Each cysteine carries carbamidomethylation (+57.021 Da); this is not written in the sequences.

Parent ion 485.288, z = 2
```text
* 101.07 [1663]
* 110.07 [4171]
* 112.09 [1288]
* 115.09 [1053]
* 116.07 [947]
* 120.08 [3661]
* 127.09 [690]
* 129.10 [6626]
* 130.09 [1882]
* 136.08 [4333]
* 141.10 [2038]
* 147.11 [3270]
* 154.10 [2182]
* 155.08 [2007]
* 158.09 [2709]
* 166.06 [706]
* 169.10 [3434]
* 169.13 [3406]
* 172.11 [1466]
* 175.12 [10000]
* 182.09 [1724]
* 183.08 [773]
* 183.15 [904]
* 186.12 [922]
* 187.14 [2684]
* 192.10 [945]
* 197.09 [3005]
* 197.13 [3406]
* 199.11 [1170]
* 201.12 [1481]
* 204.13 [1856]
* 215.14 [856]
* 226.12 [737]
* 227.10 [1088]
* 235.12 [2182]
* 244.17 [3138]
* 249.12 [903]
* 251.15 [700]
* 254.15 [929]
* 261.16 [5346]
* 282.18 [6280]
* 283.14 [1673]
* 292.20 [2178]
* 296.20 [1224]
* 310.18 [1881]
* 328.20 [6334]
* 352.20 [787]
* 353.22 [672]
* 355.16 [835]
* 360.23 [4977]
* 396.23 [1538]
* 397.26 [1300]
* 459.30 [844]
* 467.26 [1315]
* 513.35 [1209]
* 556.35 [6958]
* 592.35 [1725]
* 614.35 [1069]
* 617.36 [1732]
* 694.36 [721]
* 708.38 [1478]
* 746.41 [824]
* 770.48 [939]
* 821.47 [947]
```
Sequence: QATLPVVGGK (prob. 99%)
Modified residues: none
Formula: C43H76N12O13
Calculated monoisotopic mass: 968.5655 Da
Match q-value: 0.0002
Protein: proline--tRNA ligase (NCU04449, Q7RWB7)
Residues: 32-41
Observed mass: 968.561 Da
Order not fixed by the main ion series: Q1-A2, T3-L4
Assigned peaks:
mz,ion
147.11,y(1)
204.13,y(2)
261.16,y(3)
360.23,y(4)
459.30,y(5)
556.35,y(6)
770.48,y(8)
129.10,y(1)-H2O
130.09,y(1)-NH3
186.12,y(2)-H2O
182.09,b(2)-H2O
183.08,b(2)-NH3
283.14,b(3)-H2O
396.23,b(4)-H2O
592.35,b(6)-H2O
101.07,a(1)
172.11,a(2)
296.20,internal-PVV
353.22,internal-PVVG

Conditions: This sample is of Neurospora crassa origin. Recorded for this sample: strain: FGSC 2489; genotype: wild type; medium: Vogel's salts, pre-grown on 2% sucrose; treatment: D-galacturonic acid + L-rhamnose; dose: 1 mM each; time: 2 minute. Digested with trypsin. Instrument | Q Exactive.